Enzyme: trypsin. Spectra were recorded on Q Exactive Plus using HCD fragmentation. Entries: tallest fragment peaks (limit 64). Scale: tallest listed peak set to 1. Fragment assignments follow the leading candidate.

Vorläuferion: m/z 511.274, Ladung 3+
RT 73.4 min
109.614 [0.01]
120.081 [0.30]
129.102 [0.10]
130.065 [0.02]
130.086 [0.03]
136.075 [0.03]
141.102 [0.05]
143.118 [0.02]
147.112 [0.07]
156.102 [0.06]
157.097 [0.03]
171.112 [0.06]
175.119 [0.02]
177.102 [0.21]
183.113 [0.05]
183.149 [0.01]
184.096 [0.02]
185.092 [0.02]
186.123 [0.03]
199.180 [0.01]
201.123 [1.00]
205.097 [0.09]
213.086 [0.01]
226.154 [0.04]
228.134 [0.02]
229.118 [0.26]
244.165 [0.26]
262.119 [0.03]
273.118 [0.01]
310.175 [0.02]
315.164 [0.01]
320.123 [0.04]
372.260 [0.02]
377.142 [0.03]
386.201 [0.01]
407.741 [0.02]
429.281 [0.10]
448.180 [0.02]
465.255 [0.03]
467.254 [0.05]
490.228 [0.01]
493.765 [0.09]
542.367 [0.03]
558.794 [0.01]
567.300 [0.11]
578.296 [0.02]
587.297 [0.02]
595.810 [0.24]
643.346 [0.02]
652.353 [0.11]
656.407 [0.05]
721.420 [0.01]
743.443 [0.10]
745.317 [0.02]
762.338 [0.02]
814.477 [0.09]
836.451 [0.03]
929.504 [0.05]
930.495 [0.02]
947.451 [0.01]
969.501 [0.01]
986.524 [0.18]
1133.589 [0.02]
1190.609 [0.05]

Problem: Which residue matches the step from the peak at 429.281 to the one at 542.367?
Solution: Delta = 113.086; match: leucine or isoleucine (L/I) (residue mass 113.084).

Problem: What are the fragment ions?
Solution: 147.112 = y1 | 244.165 = y2 | 372.260 = y3 | 429.281 = y4 | 542.367 = y5 | 656.407 = y6 | 743.443 = y7 | 814.477 = y8 | 407.741 = y8 2+ | 929.504 = y9 | 465.255 = y9 2+ | 986.524 = y10 | 493.765 = y10 2+ | 1133.589 = y11 | 567.300 = y11 2+ | 1190.609 = y12 | 595.810 = y12 2+ | 652.353 = y13 2+ | 229.118 = b2 | 129.102 = y1-H2O | 130.086 = y1-NH3 | 226.154 = y2-H2O | 969.501 = y10-NH3 | 587.297 = y12-NH3 2+ | 643.346 = y13-H2O 2+ | 201.123 = a2 | 143.118 = internal-IG-CO | 171.112 = internal-IG | 177.102 = internal-GF-CO | 186.123 = internal-GK | 205.097 = internal-GF | 228.134 = internal-NL | 262.119 = internal-GFG | 273.118 = internal-ASN | 315.164 = internal-SNL | 320.123 = internal-FGD | 377.142 = internal-GFGD | 386.201 = internal-ASNL | 120.081 = immonium F

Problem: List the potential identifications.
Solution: DIIGFGDASNLGKPK
Match confidence: 99%
Runners-up: n/a